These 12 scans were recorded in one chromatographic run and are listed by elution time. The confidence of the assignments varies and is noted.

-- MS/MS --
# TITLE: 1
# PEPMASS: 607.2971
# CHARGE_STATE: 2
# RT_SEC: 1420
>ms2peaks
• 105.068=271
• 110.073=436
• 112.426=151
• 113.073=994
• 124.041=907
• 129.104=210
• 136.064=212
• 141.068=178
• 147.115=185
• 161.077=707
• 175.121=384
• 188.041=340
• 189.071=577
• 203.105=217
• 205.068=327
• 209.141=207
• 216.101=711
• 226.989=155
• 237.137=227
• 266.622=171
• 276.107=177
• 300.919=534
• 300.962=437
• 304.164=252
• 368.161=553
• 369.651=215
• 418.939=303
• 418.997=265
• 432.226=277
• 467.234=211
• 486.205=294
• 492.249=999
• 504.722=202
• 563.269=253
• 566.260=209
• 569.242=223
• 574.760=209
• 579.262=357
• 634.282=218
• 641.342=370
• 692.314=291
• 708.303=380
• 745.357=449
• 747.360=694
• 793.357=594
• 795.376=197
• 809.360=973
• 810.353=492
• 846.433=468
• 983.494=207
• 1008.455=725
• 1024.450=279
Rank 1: TEHVIEDQDK
Match confidence: 90%
Calculated monoisotopic mass: 1212.5622 Da; Precursor mass error: +14.3 ppm
Peak labels: 147.12 [y1 +K], 634.28 [y5], 747.36 [y6 +I], 846.43 [y7 +V], 983.49 [y8 +H], 492.25 [y8 2+], 368.16 [b3 +TEH], 467.23 [b4 +V], 129.10 [y1-H2O], 203.11 [a2], 110.07 [imm(H)]
Probable co-eluting peptide: GM(ox)SQTEMQER, charge 2, m/z 606.76; its peaks: 175.12 [y1], 205.07 [b2], 304.16 [y2], 432.23 [y3], 563.27 [y4], 692.31 [y5], 1008.46 [y8]

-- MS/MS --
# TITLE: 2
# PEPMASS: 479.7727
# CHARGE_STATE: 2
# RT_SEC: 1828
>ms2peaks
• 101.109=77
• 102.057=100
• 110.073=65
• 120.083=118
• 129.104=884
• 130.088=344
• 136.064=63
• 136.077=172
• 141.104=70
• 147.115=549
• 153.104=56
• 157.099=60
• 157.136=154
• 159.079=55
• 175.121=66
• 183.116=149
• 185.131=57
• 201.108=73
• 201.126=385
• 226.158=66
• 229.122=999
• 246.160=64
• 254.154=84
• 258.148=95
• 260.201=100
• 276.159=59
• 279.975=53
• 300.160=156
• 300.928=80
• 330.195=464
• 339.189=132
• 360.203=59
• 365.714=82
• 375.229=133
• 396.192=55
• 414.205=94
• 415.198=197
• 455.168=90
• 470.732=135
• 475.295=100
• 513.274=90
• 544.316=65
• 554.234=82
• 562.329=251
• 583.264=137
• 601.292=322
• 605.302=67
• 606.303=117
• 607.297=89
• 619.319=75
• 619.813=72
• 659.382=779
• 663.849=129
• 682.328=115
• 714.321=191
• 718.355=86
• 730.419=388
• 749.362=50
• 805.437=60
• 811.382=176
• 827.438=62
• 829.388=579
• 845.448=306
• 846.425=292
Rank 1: LDAPSGTAVK
Match confidence: 99%
Calculated monoisotopic mass: 957.5131 Da; Precursor mass error: +18.5 ppm
Peak labels: 147.12 [y1 +K], 475.30 [y5], 562.33 [y6 +S], 659.38 [y7 +P], 330.20 [y7 2+], 730.42 [y8 +A], 365.71 [y8 2+], 845.45 [y9 +D], 229.12 [b2 +LD], 300.16 [b3 +A], 129.10 [y1-H2O], 130.09 [y1-NH3], 544.32 [y6-H2O], 827.44 [y9-H2O], 201.13 [a2], 159.08 [internal GT], 414.21 [internal PSGTA], 513.27 [internal PSGTAV], 101.11 [imm(K)]

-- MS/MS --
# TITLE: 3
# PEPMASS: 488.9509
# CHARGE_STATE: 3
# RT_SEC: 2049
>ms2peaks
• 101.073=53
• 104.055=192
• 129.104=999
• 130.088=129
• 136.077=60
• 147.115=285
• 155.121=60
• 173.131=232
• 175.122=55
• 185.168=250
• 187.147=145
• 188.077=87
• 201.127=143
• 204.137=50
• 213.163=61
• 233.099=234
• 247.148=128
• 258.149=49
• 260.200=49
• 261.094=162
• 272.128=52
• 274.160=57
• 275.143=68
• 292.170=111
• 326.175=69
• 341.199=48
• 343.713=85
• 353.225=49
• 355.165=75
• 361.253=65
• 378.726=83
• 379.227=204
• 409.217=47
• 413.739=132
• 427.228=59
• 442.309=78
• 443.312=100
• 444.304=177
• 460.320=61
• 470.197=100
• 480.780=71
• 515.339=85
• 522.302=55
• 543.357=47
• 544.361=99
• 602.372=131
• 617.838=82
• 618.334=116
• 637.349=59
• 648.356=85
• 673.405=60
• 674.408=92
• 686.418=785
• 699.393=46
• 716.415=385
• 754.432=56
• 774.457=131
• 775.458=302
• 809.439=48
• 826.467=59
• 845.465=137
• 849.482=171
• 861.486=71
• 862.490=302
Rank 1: VIQELQGHAQTIK
Match confidence: 90%
Calculated monoisotopic mass: 1463.8096 Da; Precursor mass error: +14.5 ppm
Peak labels: 147.12 [y1 +K], 260.20 [y2 +I], 754.43 [y7], 213.16 [b2 +VI], 130.09 [y1-NH3], 617.84 [y11-H2O 2+], 618.33 [y11-NH3 2+], 185.17 [a2]

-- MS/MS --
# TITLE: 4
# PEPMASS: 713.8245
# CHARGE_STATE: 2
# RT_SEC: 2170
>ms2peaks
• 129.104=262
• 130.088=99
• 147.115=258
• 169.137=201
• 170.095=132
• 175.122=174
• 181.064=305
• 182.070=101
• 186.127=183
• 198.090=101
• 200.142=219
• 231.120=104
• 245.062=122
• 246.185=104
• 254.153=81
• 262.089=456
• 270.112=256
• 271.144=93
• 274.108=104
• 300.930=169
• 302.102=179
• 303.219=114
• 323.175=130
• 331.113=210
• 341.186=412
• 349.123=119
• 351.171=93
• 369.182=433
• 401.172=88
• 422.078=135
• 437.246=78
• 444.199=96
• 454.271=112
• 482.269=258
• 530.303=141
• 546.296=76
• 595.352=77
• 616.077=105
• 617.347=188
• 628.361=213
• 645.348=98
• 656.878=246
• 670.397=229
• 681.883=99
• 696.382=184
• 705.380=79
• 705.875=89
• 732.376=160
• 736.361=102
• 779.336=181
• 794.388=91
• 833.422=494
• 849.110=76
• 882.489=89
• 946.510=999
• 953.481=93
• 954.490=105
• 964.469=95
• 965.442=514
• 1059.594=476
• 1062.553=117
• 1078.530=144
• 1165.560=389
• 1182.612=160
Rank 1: NM(ox)SISVNEEMEK
Match confidence: 90%
Calculated monoisotopic mass: 1425.6116 Da; Precursor mass error: +16.0 ppm
Peak labels: 147.12 [y1 +K], 779.34 [y6], 965.44 [y8 +SV], 1078.53 [y9 +I], 1165.56 [y10 +S], 262.09 [b2 +NM(ox)], 349.12 [b3 +S], 129.10 [y1-H2O], 130.09 [y1-NH3], 198.09 [b2-CH4SO], 245.06 [b2-NH3], 331.11 [b3-H2O], 444.20 [b4-H2O]

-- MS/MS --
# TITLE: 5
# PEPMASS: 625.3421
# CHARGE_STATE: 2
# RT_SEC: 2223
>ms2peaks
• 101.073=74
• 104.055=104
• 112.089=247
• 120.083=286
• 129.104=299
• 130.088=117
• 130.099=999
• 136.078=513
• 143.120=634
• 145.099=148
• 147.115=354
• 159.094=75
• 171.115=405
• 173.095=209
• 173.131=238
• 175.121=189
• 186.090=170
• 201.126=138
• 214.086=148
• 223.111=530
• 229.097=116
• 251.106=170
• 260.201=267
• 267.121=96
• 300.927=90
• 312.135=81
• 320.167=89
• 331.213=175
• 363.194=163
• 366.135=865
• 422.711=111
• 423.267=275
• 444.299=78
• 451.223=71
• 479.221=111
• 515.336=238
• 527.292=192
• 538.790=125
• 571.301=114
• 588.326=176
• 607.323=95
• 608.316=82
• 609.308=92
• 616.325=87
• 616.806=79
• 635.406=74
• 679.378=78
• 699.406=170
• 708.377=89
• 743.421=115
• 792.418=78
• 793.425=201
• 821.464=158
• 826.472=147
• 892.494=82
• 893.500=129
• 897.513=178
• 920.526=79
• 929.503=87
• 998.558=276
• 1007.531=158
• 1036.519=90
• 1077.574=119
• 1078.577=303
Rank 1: NNTVLVNANYK
Match confidence: 90%
Calculated monoisotopic mass: 1248.6463 Da; Precursor mass error: +18.7 ppm
Peak labels: 147.12 [y1 +K], 609.31 [y5], 708.38 [y6 +V], 821.46 [y7 +L], 920.53 [y8 +V], 229.10 [b2 +NN], 129.10 [y1-H2O], 130.09 [y1-NH3], 312.14 [b3-H2O], 136.08 [imm(Y)]

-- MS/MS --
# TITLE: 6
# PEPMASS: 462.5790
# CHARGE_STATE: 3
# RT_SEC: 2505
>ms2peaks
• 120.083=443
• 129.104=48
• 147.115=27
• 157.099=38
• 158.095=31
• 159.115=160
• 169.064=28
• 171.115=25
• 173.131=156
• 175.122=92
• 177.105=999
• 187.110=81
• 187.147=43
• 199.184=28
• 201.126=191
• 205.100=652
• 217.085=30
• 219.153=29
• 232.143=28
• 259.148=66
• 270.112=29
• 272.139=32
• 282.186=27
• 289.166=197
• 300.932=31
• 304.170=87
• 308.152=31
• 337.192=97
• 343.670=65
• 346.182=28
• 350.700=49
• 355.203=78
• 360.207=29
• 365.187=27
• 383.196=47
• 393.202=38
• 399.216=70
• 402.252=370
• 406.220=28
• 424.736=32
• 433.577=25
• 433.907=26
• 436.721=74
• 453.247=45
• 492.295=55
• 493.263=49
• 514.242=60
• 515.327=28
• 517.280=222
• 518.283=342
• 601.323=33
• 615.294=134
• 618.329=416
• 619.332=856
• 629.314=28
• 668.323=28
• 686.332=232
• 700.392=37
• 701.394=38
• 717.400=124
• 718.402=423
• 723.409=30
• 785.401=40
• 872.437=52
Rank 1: EGTLLSVATDSHR
Match confidence: 90%
Calculated monoisotopic mass: 1384.6947 Da; Precursor mass error: +14.8 ppm
Peak labels: 175.12 [y1 +R], 399.22 [y3 +SH], 514.24 [y4 +D], 615.29 [y5 +T], 308.15 [y5 2+], 686.33 [y6 +A], 343.67 [y6 2+], 785.40 [y7 +V], 393.20 [y7 2+], 872.44 [y8 +S], 436.72 [y8 2+], 493.26 [y9 2+ +L], 601.32 [b6], 700.39 [b7 +V], 158.10 [y1-NH3], 668.32 [y6-H2O], 169.06 [b2-H2O], 270.11 [b3-H2O], 383.20 [b4-H2O]
Probable co-eluting peptide: GFVTDIGGR, charge 2, m/z 461.25; its peaks: 205.10 [b2], 232.14 [y2], 289.17 [y3], 304.17 [b3], 402.25 [y4], 517.28 [y5], 618.33 [y6], 717.40 [y7]

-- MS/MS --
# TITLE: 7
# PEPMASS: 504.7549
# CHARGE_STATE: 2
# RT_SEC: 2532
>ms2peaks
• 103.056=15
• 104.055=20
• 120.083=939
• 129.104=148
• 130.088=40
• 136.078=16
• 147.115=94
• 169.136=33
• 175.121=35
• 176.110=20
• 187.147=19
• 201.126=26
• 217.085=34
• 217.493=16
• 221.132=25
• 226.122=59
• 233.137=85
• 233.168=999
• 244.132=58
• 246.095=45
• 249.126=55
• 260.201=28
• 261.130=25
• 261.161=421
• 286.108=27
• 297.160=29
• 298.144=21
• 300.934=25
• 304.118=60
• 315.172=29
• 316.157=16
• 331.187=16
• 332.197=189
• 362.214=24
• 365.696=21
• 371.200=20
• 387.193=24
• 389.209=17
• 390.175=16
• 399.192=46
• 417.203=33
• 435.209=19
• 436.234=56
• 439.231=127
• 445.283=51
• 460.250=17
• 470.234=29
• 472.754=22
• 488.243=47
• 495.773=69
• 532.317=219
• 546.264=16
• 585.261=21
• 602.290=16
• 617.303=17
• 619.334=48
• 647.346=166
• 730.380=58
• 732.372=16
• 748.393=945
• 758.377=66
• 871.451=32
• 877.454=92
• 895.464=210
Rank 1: M(ox)IELAMER
Match confidence: 90%
Calculated monoisotopic mass: 1007.4780 Da; Precursor mass error: +17.1 ppm
Peak labels: 175.12 [y1 +R], 435.21 [y3 +ME], 619.33 [y5 +LA], 261.13 [b2 +M(ox)I], 390.18 [b3 +E], 233.14 [a2], 472.75 [parent-CH4SO 2+], 104.06 [imm(M)]
Probable co-eluting peptide: LFTDSLANK, charge 2, m/z 504.78; its peaks: 147.12 [y1], 261.16 [b2], 332.20 [y3], 362.21 [b3], 445.28 [y4], 532.32 [y5], 647.35 [y6], 748.39 [b7], 895.46 [y8]

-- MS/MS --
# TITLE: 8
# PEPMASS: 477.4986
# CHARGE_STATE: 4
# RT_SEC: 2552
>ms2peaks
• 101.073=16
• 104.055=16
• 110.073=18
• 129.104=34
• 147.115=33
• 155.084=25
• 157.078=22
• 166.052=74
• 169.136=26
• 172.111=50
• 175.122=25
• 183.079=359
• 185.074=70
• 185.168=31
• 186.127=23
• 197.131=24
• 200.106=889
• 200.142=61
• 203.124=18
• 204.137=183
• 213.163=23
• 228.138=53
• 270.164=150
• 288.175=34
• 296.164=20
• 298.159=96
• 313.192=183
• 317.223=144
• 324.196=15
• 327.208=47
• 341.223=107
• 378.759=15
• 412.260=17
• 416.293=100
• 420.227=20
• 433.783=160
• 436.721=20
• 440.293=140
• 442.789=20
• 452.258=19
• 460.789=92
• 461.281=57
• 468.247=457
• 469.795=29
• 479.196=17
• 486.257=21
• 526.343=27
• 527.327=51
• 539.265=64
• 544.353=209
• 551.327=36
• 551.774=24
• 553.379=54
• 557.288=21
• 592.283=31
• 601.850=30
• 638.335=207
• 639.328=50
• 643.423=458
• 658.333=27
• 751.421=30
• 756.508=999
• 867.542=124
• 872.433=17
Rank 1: QETHLPVMVDVTHSTGR
Match confidence: 90%
Calculated monoisotopic mass: 1905.9367 Da; Precursor mass error: +15.0 ppm
Peak labels: 175.12 [y1 +R], 420.23 [y4 +STG], 557.29 [y5 +H], 658.33 [y6 +T], 872.43 [y8 +DV], 436.72 [y8 2+], 486.26 [y9 2+ +V], 551.77 [y10 2+ +M], 479.20 [b4-NH3], 592.28 [b5-NH3], 101.07 [a1], 104.06 [imm(M)], 110.07 [imm(H)]
Probable co-eluting peptide: AQLVQVIGK, charge 2, m/z 478.31; its peaks: 147.12 [y1], 200.11 [b2], 204.14 [y2], 313.19 [b3], 317.22 [y3], 412.26 [b4], 416.29 [y4], 544.35 [y5], 643.42 [y6], 756.51 [y7]

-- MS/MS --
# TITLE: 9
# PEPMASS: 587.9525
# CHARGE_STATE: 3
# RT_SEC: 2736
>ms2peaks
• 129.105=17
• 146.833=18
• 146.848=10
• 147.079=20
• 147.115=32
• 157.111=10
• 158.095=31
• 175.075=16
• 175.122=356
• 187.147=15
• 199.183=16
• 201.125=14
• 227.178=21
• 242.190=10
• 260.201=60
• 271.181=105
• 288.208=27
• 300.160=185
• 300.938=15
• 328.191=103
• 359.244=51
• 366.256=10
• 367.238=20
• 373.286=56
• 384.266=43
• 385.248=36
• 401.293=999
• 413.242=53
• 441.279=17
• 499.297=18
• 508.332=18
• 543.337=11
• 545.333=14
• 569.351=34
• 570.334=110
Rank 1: SSADITEQDWTLMHK
Match confidence: 60%
Peak labels: 147.12 [y1 +K], 147.08 [a2]

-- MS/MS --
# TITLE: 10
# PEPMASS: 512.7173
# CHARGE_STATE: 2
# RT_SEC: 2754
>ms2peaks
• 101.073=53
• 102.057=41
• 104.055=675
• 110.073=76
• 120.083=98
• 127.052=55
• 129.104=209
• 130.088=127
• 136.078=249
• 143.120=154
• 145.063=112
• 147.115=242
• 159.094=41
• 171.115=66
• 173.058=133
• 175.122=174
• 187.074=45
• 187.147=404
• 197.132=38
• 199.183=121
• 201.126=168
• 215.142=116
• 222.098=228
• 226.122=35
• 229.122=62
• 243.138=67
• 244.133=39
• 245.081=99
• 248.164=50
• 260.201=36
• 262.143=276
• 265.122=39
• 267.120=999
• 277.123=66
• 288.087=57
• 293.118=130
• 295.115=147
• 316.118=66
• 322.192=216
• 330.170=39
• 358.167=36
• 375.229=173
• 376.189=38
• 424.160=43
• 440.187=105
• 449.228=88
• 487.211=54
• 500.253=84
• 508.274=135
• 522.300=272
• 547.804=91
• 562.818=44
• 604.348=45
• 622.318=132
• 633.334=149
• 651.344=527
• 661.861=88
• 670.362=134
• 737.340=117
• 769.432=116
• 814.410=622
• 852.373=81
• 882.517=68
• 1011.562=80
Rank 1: DGDDNWFR
Match confidence: 90%
Calculated monoisotopic mass: 1023.4046 Da; Precursor mass error: +15.0 ppm
Peak labels: 175.12 [y1 +R], 322.19 [y2 +F], 508.27 [y3 +W], 622.32 [y4 +N], 852.37 [y6 +DD], 173.06 [b2 +DG], 288.09 [b3 +D], 145.06 [a2], 120.08 [imm(F)], 159.09 [imm(W)]
Probable co-eluting peptide: VADEIEIVGIHDTK, charge 3, m/z 513.61; its peaks: 147.12 [y1], 171.12 [b2], 248.16 [y2], 500.25 [y4], 670.36 [y6], 769.43 [y7], 882.52 [y8], 1011.56 [y9]

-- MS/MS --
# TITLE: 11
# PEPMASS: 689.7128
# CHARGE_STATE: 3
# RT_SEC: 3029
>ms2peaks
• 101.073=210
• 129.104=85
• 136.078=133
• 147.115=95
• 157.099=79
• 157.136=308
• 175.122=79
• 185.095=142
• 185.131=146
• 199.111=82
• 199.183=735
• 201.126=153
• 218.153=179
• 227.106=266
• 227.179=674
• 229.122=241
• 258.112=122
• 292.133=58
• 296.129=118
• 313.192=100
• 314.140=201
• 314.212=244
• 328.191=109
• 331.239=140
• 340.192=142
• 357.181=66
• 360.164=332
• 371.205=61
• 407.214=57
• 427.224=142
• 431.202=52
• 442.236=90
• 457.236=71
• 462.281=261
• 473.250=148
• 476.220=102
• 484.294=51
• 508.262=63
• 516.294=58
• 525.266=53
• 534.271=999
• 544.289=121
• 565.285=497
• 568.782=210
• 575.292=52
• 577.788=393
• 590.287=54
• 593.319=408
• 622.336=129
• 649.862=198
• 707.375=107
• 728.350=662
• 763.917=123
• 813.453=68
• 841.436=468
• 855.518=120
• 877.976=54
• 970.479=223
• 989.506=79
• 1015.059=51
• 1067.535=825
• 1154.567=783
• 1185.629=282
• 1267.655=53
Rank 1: ALQEVLDIPVSHETSSTIK
Match confidence: 99%
Calculated monoisotopic mass: 2066.0895 Da; Precursor mass error: +13.1 ppm
Peak labels: 147.12 [y1 +K], 989.51 [y9], 1185.63 [y11 +PV], 593.32 [y11 2+], 649.86 [y12 2+ +I], 707.38 [y13 2+ +D], 763.92 [y14 2+ +L], 813.45 [y15 2+ +V], 877.98 [y16 2+ +E], 185.13 [b2 +AL], 313.19 [b3 +Q], 442.24 [b4 +E], 129.10 [y1-H2O], 157.14 [a2], 101.07 [imm(Q)]

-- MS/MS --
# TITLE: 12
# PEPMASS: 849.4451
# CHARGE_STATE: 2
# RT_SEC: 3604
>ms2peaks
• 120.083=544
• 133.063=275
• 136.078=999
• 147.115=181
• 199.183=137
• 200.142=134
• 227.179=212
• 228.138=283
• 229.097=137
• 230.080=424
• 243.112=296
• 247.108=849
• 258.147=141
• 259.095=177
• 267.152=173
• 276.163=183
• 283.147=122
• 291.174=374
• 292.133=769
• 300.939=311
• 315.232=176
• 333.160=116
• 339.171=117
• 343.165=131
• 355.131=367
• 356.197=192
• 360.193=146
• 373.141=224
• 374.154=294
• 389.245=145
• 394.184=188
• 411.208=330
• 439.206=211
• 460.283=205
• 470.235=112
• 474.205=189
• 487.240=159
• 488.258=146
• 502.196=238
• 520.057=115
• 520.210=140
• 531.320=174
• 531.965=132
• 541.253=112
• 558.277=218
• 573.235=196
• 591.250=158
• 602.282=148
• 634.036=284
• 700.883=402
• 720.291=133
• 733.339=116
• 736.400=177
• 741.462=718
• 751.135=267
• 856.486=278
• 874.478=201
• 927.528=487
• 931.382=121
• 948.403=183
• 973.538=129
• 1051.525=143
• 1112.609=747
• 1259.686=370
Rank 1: AGYFFGQADPLAAIEK
Match confidence: 99%
Calculated monoisotopic mass: 1696.8461 Da; Precursor mass error: +17.4 ppm
Peak labels: 147.12 [y1 +K], 276.16 [y2 +E], 389.25 [y3 +I], 460.28 [y4 +A], 531.32 [y5 +A], 741.46 [y7 +PL], 856.49 [y8 +D], 927.53 [y9 +A], 1112.61 [y11 +GQ], 1259.69 [y12 +F], 292.13 [b3 +AGY], 439.21 [b4 +F], 258.15 [y2-H2O], 411.21 [a4], 333.16 [internal FGQ], 120.08 [imm(F)], 136.08 [imm(Y)]

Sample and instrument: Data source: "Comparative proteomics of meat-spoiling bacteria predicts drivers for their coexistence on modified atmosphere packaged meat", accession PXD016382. Conditions of this sample: material: bacterial cells; medium: meat simulation medium; time: exponential growth phase. Proteolysis was carried out with trypsin. Which instrument and fragmentation? Q Exactive HF-X and HCD.